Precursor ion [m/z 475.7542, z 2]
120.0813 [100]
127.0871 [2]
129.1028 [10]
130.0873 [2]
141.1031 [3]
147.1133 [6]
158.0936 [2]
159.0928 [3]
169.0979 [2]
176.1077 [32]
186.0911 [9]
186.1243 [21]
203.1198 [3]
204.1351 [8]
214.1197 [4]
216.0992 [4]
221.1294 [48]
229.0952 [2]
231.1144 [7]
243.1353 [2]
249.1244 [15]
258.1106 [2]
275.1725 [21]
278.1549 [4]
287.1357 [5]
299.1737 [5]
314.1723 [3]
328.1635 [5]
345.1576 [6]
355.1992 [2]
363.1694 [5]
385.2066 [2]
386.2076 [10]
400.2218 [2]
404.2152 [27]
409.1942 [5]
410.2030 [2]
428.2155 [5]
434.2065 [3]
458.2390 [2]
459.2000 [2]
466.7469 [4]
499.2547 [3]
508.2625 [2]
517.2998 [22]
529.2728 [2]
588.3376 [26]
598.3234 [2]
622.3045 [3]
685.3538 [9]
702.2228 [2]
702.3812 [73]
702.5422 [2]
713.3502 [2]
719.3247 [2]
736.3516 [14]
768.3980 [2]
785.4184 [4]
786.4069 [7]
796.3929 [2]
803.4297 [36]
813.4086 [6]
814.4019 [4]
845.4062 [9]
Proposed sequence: FTNAIEAGK
ID confidence: 99%
Modifications: none
Elemental formula: C42H67N11O14
Theoretical neutral mass: 949.4869 Da
Share of listed intensity explained: 78%
Cleavages seen: 8 of 8
Protein match: DUF2193 domain-containing protein (MMP0961, Q6LYM9)
Protein positions: 189-197
Observed mass: 949.494 Da
Residues the ladder does not order: none
Annotation: imm(F) at 120.0813, y1-H2O at 129.1028, y1-NH3 at 130.0873, y1 at 147.1133, y2-H2O at 186.1243, y2 at 204.1351, int TN at 216.0992, a2 at 221.1294, b2-H2O at 231.1144, int IE at 243.1353, b2 at 249.1244, int EAG at 258.1106, y3 at 275.1725, int TNA at 287.1357, int NAI at 299.1737, int AIE at 314.1723, b3-H2O at 345.1576, b3 at 363.1694, int AIEA at 385.2066, y4-H2O at 386.2076, int TNAI at 400.2218, y4 at 404.2152, int NAIE at 428.2155, b4 at 434.2065, precursor-H2O++ at 466.7469, y5 at 517.2998, y6 at 588.3376, y7-NH3 at 685.3538, y7 at 702.3812, y8-H2O at 785.4184, y8-NH3 at 786.4069, y8 at 803.4297
Further peaks fit a co-eluting peptide: NVNNVMMK (2+), giving b2 at 214.1197, y2 at 278.1549, b3 at 328.1635, y3 at 409.1942, y4 at 508.2625, y5 at 622.3045, y6 at 736.3516

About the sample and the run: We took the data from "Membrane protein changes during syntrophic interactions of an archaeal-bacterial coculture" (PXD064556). The study covers Nitratidesulfovibrio vulgaris str. Hildenborough and Methanococcus maripaludis S2. Experimental condition: material: whole cells; medium: CCMA medium, anaerobic, 37 °C; time: stationary phase. The digesting enzyme was trypsin. The instrument was Orbitrap Exploris 480, and the fragmentation method was HCD.